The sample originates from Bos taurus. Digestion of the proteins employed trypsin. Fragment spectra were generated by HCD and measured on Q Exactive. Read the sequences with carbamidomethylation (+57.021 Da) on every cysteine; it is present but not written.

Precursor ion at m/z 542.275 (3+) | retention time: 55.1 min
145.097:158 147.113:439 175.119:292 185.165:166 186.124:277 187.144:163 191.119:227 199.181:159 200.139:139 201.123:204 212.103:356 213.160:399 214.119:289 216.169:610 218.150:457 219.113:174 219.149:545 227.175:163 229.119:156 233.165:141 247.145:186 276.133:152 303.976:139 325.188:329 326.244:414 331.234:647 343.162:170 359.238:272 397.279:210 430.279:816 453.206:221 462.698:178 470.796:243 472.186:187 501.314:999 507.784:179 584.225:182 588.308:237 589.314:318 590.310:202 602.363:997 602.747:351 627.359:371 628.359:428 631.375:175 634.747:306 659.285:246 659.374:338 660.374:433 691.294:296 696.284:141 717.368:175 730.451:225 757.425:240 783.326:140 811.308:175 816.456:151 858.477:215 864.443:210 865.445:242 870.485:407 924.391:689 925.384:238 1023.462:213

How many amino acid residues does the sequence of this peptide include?
Residues: 15.

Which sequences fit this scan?
LDSHPCVDVTAAALR (prob. 0.99)

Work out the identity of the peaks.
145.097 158 unassigned
147.113 439 unassigned
175.119 292 y1
185.165 166 unassigned
186.124 277 unassigned
187.144 163 unassigned
191.119 227 unassigned
199.181 159 unassigned
200.139 139 unassigned
201.123 204 a2
212.103 356 unassigned
213.160 399 unassigned
214.119 289 int. AAA
216.169 610 unassigned
218.150 457 unassigned
219.113 174 unassigned
219.149 545 unassigned
227.175 163 unassigned
229.119 156 b2
233.165 141 unassigned
247.145 186 unassigned
276.133 152 unassigned
303.976 139 unassigned
325.188 329 unassigned
326.244 414 unassigned
331.234 647 unassigned
343.162 170 unassigned
359.238 272 y3
397.279 210 unassigned
430.279 816 y4
453.206 221 b4
462.698 178 b8²⁺
470.796 243 unassigned
472.186 187 int. PCVD
501.314 999 y5
507.784 179 unassigned
584.225 182 unassigned
588.308 237 unassigned
589.314 318 unassigned
590.310 202 unassigned
602.363 997 y6
602.747 351 unassigned
627.359 371 unassigned
628.359 428 unassigned
631.375 175 unassigned
634.747 306 unassigned
659.285 246 unassigned
659.374 338 unassigned
660.374 433 unassigned
691.294 296 unassigned
696.284 141 unassigned
717.368 175 unassigned
730.451 225 unassigned
757.425 240 unassigned
783.326 140 unassigned
811.308 175 unassigned
816.456 151 y8
858.477 215 unassigned
864.443 210 unassigned
865.445 242 unassigned
870.485 407 unassigned
924.391 689 b8
925.384 238 unassigned
1023.462 213 b9

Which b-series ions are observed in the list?
b2, b4, b8 and b9.

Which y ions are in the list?
y1, y3, y4, y5, y6 and y8.

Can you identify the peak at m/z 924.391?
The annotation at m/z 924.391 is b8, which stands for the first 8 residues (LDSHPCVD), charge 1+.

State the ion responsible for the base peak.
Ion: y5. m/z: 501.314. Corresponds to the last 5 residues (AAALR), charge 1+.